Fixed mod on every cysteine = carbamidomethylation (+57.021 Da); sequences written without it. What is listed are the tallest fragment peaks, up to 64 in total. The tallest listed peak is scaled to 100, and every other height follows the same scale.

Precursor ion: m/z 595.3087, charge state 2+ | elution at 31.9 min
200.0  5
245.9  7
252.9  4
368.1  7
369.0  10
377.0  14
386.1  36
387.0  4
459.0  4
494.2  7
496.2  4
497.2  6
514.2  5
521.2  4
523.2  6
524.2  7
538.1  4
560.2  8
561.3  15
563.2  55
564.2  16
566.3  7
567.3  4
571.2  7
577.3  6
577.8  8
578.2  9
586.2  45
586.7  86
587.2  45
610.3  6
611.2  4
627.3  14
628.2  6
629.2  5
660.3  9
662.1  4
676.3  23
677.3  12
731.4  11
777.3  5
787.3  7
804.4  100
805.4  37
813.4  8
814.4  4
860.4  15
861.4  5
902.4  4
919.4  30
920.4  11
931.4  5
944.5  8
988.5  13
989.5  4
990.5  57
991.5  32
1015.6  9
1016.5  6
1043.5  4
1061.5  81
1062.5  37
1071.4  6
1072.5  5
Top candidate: KAADQIWMAR
Chance of being right: 99%
PTMs: none
Elemental formula: C52H84N16O14S
Theoretical neutral mass: 1188.6074 Da
Precursor mass error: -3.8 ppm
Intensity explained: 72%
Bonds covered: 9 of 9
Neutral mass: 1188.603 Da
Stretches of unproven order: none
Annotation:
804.4 y6
586.7 parent-H2O²⁺
1061.5 y9
990.5 y8
563.2 y4
805.4 y6 iso1
1062.5 y9 iso1
386.1 b4
991.5 y8 iso1
919.4 y7
676.3 y5
564.2 y4 iso1
627.3 b6
377.0 y3
677.3 y5 iso1
920.4 y7 iso1
369.0 b4-NH3
1015.6 b9
813.4 b7
944.5 b8
368.1 b4-H2O
787.3 y6-NH3
1016.5 b9 iso1
628.2 b6 iso1
497.2 b5-NH3
610.3 b6-NH3
514.2 b5
200.0 b2
496.2 b5-H2O
902.4 y7-NH3
387.0 b4 iso1
814.4 b7 iso1
1043.5 y9-H2O

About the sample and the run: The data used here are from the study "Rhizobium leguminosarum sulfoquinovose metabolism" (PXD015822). The sample analysed here came from Rhizobium cf. leguminosarum. The sample: material: whole cell lysate; treatment: sulfoquinovose. Enzymatic digestion was performed using trypsin. How were the spectra acquired? On LTQ Orbitrap Elite, using CID. MS2 resolution: low (0.5 m/z tolerance).